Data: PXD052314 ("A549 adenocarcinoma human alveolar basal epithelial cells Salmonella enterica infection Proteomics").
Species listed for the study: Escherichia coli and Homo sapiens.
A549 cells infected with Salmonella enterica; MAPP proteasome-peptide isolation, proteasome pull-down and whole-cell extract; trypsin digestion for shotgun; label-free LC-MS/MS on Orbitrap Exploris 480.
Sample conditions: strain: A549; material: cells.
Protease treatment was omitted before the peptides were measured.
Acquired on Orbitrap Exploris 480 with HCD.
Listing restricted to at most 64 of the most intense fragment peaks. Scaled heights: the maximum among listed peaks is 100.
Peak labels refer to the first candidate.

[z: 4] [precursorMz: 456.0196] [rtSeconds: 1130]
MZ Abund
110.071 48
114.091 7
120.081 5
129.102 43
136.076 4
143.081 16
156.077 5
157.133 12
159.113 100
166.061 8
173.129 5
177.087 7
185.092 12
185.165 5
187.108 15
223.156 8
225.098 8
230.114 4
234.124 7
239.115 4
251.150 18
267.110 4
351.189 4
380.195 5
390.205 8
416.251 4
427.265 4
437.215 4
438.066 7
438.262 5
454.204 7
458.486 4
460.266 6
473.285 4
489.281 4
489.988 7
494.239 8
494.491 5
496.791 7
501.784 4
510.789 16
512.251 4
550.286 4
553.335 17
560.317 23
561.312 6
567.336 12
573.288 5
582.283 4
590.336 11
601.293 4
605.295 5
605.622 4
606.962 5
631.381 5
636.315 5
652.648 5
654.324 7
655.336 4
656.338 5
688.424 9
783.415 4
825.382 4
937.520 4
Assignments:
- 129.10: a2
- 460.27: b8(2+)
- 473.29: y4
- 501.78: b9-18(2+)
- 510.79: b9(2+)
- 560.32: y5
- 567.34: b10(2+)
- 631.38: b11(2+)
Sequence: GVQRRPPQTIKSVRQA
Chance of being right: 0.90
Formula: C77H137N29O22
Theoretical neutral mass: 1820.0493 Da
Mass error: -0.0 ppm
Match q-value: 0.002
Protein: GDP-D-glucose phosphorylase 1 (GDPGP1, Q6ZNW5)
Position in protein: 103-118
Protein's organism: Homo sapiens
Neutral mass: 1820.049 Da